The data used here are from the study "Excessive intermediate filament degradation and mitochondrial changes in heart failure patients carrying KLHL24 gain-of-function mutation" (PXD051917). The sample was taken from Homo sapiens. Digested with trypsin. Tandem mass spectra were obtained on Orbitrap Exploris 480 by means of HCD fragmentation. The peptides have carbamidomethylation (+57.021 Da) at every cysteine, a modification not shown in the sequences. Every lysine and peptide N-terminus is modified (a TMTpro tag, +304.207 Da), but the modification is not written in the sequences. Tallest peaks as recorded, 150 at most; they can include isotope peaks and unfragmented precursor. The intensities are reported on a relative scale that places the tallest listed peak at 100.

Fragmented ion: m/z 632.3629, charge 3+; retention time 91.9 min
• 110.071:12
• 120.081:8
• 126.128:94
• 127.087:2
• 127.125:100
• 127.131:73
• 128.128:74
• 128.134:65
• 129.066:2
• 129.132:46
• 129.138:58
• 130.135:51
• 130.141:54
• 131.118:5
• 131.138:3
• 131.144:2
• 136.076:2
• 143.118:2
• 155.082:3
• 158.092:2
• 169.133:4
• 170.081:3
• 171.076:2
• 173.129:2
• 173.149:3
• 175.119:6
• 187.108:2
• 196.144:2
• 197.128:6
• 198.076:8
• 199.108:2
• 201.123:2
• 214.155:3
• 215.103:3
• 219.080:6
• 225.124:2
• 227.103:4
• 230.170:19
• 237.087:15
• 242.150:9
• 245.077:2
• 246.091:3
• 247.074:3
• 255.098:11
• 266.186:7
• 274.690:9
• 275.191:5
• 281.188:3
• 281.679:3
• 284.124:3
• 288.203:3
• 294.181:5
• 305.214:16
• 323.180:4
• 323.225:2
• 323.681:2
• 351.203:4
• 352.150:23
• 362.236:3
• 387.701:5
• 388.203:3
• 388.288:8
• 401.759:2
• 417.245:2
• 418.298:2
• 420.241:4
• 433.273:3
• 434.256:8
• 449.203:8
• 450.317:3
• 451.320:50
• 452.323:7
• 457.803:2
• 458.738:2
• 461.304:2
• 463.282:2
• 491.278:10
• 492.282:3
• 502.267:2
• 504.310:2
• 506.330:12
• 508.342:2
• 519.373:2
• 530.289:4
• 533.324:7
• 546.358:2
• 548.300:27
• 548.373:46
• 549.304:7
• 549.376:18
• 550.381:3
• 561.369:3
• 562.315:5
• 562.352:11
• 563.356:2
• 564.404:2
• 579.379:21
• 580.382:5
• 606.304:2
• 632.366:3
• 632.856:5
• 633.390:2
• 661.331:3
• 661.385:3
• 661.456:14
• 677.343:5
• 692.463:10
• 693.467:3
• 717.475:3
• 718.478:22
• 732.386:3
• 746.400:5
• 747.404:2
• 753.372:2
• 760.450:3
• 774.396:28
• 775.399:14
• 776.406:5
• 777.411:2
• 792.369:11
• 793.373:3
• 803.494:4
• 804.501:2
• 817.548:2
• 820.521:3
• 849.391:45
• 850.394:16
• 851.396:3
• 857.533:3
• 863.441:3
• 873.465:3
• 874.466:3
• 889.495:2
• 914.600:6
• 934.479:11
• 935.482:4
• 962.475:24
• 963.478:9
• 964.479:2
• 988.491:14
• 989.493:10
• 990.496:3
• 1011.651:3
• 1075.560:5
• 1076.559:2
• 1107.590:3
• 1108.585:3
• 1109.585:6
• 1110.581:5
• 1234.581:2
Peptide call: EQDDGILQIQK
Match confidence: firm, 99%
Modified residues: only the fixed ones | Chemical formula: C70[13C]14H141N17[15N]4O27 | Monoisotopic mass: 1894.0657 Da | Explained intensity: 60% | Bonds covered: 10 of 10 | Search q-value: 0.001 | Measured neutral mass: 1894.067 Da | Order not shown by the fragments: none
Assigned peaks:
tag reporter	126.128
tag reporter	127.125
tag reporter	127.131
tag reporter	128.128
tag reporter	128.134
tag reporter	129.132
tag reporter	129.138
tag reporter	130.135
tag reporter	130.141
tag reporter	131.138
tag reporter	131.144
y2-NH3++	281.679
intact tag	305.214
b1	434.256
y1	451.320
y1 isotope	452.323
y2-H2O	561.369
b2	562.315
y2-NH3	562.352
y2-NH3 isotope	563.356
y2	579.379
y2 isotope	580.382
prec+++	632.366
b3	677.343
y3	692.463
y3 isotope	693.467
b4	792.369
b4 isotope	793.373
y4-NH3	803.494
y4-NH3 isotope	804.501
y4	820.521
b5	849.391
b5 isotope	850.394
b5 2nd isotope	851.396
a6	934.479
a6 isotope	935.482
b6	962.475
b6 isotope	963.478
b6 2nd isotope	964.479
b7	1075.560
b7 isotope	1076.559
Looks chimeric with: GEGPEVDMNLPK, 3+, precursor 632.01. Ions: b2 491.278, b3 548.300, y2 548.373, y3 661.456, b5 774.396, b6 873.465, b7 988.491